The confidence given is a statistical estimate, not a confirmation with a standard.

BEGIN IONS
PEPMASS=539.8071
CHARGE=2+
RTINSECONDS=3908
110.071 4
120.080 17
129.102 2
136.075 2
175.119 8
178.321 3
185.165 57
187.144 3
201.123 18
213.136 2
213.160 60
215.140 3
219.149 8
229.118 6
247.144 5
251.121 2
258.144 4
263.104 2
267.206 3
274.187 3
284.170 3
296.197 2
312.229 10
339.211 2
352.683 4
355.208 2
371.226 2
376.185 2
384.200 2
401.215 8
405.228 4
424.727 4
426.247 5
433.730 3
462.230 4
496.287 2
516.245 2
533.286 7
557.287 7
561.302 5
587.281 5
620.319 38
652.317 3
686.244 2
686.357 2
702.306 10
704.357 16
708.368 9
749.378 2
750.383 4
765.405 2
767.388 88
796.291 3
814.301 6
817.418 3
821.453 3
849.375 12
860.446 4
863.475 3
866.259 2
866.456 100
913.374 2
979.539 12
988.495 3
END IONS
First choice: VLVFSQMVR
Probability correct: 99%
Modified residues: none
Molecular formula: C49H83N13O12S
Precursor mass error: -0.8 ppm
Explained intensity: 68%
Order taken from the database: none
What each peak is: y7 = 866.456, y6 = 767.388, b2 = 213.160, a2 = 185.165, y5 = 620.319, immonium F = 120.080, y8 = 979.539, b3 = 312.229, internal VF-CO = 219.149, y1 = 175.119, y4 = 533.286, internal VF = 247.144, y7-H2O++ = 424.727, y3 = 405.228, y7++ = 433.730, y2 = 274.187, y6-H2O = 749.378, y6++ = 384.200

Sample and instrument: Organisms in this study: Yarrowia lipolytica and Rhodotorula toruloides. The sample: strain: IFO0880; material: cells; method: label-free data-dependent acquisition, Orbitrap Fusion Lumos. Digestion protease: trypsin. Method used for fragmentation: HCD.